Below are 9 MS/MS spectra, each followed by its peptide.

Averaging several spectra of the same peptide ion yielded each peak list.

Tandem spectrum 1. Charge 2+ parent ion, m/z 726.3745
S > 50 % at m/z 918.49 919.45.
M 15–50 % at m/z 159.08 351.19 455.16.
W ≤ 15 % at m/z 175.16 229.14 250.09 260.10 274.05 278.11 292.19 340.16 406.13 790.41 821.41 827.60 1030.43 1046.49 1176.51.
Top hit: YLEQPLEDLGFK, fairly high, 90%
Ion assignments: 918.49 y8, 919.45 y8 13C, 351.19 y3, 406.13 b3, 821.41 y7, 1046.49 y9, 260.10 b2-NH3

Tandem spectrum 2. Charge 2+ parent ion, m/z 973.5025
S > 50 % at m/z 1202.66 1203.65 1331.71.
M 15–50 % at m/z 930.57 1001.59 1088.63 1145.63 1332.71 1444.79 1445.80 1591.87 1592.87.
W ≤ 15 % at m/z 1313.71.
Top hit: VVGVFLEGGSAEENQAIAR, fairly high, 90%
Ion assignments: 1202.66 y12, 1331.71 y13, 1203.65 y12 13C, 1332.71 y13 13C, 1444.79 y14, 1591.87 y15, 1145.63 y11 or b12, 1592.87 y15 13C, 1445.80 y14 13C, 1001.59 y9, 930.57 y8, 1088.63 y10, 1313.71 y13-H2O

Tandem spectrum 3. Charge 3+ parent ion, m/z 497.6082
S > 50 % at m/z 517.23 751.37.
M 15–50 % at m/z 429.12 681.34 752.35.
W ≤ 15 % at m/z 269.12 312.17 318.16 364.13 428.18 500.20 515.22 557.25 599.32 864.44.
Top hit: VVIDEAIAYAEGLK, fairly high, 90%
Ion assignments: 751.37 y7, 517.23 y5, 752.35 y7 13C, 429.12 y4-NH3, 864.44 y8, 428.18 y4-H2O, 500.20 y5-NH3, 599.32 a6, 312.17 b3

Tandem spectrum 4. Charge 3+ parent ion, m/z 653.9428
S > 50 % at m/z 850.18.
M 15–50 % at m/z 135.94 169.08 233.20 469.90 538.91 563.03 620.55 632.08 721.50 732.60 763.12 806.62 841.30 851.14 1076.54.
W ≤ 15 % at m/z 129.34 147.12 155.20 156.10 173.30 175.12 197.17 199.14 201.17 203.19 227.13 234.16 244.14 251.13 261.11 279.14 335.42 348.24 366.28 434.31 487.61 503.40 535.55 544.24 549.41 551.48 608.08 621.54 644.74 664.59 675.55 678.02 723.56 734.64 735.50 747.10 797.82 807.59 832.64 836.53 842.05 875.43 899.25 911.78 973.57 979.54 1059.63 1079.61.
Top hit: YDSMNSSSDHDGIGTFAR, high, 99%
Ion assignments: 563.03 b10²⁺, 841.30 y16²⁺, 620.55 b11²⁺, 732.60 y14²⁺, 632.08 y12²⁺, 721.50 y7, 836.53 y8, 675.55 y13²⁺, 279.14 b2, 551.48 y5, 832.64 y16-H2O²⁺, 175.12 y1, 899.25 y17²⁺, 797.82 y15²⁺, 197.17 y3²⁺, 261.11 b2-H2O, 251.13 a2, 348.24 b3-H2O, 366.28 b3, 723.56 y14-H2O²⁺, 664.59 y6, 487.61 y9²⁺, 973.57 y9

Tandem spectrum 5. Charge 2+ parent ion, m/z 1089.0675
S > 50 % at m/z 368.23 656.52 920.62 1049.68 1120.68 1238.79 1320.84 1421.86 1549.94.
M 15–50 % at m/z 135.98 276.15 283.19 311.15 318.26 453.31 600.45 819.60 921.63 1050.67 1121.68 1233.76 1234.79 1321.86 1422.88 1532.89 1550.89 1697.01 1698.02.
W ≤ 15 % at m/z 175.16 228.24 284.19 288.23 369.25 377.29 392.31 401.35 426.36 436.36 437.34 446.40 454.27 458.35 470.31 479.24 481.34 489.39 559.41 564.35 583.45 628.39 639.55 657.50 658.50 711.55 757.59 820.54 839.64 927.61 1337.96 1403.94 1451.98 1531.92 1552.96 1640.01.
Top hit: YFGLFQTSLAETYPTGLLR, high, 99%
Ion assignments: 1120.68 y10, 1421.86 y13, 1320.84 y12, 656.52 y6, 368.23 b3, 1049.68 y9, 920.62 y8, 1549.94 y14, 1233.76 y11, 1697.01 y15, 1121.68 y10 13C, 819.60 y7, 283.19 a2, 1422.88 y13 13C, 1321.86 y12 13C, 453.31 a4, 311.15 b2, 1532.89 y14-NH3, 1550.89 y14 13C, 1698.02 y15 13C, 921.63 y8 13C, 1050.67 y9 13C, 600.45 a5, 1234.79 y11 13C, 175.16 y1, 657.50 y6 13C, 639.55 y6-NH3, 481.34 b4, 820.54 y7 13C, 401.35 y3, 369.25 b3 13C, 927.61 b8-NH3, 458.35 y4, 1531.92 y14-H2O, 288.23 y2, 711.55 y13²⁺, 628.39 b5, 839.64 b7-H2O, 1403.94 y13-H2O, 559.41 y5

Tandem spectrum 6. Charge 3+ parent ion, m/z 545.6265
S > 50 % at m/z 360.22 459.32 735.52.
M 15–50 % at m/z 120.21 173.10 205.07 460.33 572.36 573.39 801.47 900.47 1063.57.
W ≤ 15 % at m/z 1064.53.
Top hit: YSNVHSLVYIVQGR, fairly high, 90%
Ion assignments: 459.32 y4, 735.52 y6, 360.22 y3, 572.36 y5, 460.33 y4 13C, 900.47 b8, 1063.57 b9, 801.47 b7, 1064.53 b9 13C

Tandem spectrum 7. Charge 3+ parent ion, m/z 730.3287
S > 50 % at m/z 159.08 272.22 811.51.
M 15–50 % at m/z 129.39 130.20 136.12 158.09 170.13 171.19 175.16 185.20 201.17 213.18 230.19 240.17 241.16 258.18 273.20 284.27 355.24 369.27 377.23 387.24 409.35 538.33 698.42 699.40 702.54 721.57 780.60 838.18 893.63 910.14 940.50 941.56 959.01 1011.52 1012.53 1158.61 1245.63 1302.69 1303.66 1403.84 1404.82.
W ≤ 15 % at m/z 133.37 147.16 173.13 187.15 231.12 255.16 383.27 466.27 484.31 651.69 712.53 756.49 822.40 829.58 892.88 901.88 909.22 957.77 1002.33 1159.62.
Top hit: WAEQN(deam)GVTGSFAELC(cam)EHPR, high, 98%
Ion assignments: 272.22 y2, 811.51 y6, 159.08 W immonium, 1011.52 y8, 702.54 y12²⁺, 258.18 b2, 698.42 y5, 940.50 y7, 838.18 y15²⁺, 1302.69 y11, 230.19 a2, 1403.84 y12, 538.33 y4, 175.16 y1, 409.35 y3, 1158.61 y9, 387.24 b3, 699.40 y5 13C, 1012.53 y8 13C, 780.60 y14²⁺, 1404.82 y12 13C, 1303.66 y11 13C, 941.56 y7 13C, 240.17 b2-H2O, 1245.63 y10, 369.27 b3-H2O, 1002.33 y18²⁺, 1159.62 y9 13C, 255.16 y2-NH3, 901.88 y16²⁺

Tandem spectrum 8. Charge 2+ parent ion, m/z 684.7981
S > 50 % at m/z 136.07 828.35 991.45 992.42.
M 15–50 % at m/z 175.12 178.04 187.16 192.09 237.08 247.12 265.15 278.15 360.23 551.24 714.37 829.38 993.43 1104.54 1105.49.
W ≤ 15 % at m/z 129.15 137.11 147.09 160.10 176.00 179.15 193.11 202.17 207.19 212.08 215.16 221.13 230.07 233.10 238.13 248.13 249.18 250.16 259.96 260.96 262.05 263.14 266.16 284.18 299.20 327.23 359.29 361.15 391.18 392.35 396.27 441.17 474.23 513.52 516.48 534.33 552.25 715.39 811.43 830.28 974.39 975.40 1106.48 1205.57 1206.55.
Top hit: YTIYNYC(cam)TDR, high, 99%
Ion assignments: 991.45 y7, 992.42 y7 13C, 828.35 y6, 1104.54 y8, 175.12 y1, 1105.49 y8 13C, 237.08 a2, 247.12 b2-H2O, 714.37 y5, 829.38 y6 13C, 265.15 b2, 551.24 y4, 360.23 b3-H2O, 715.39 y5 13C, 1205.57 y9, 974.39 y7-NH3, 391.18 y3, 1206.55 y9 13C, 552.25 y4 13C, 975.40 y7-NH3 13C

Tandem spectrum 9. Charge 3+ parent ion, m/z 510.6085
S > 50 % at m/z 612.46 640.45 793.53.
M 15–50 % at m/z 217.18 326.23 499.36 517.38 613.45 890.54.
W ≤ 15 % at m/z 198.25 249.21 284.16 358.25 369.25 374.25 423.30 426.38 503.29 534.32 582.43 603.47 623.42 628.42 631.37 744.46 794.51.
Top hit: WRPSIPFEEQLK, fairly high, 90%
Ion assignments: 612.46 a5, 640.45 b5, 793.53 y6, 890.54 y7, 326.23 b2-NH3, 499.36 y4-H2O or a4, 517.38 y4, 369.25 b6²⁺, 794.51 y6 13C, 628.42 y5-H2O, 423.30 b3-NH3, 623.42 b5-NH3

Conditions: Taxonomy: Zea mays. Fragmented using HCD. Fragment m/z values are accurate only to about 0.5.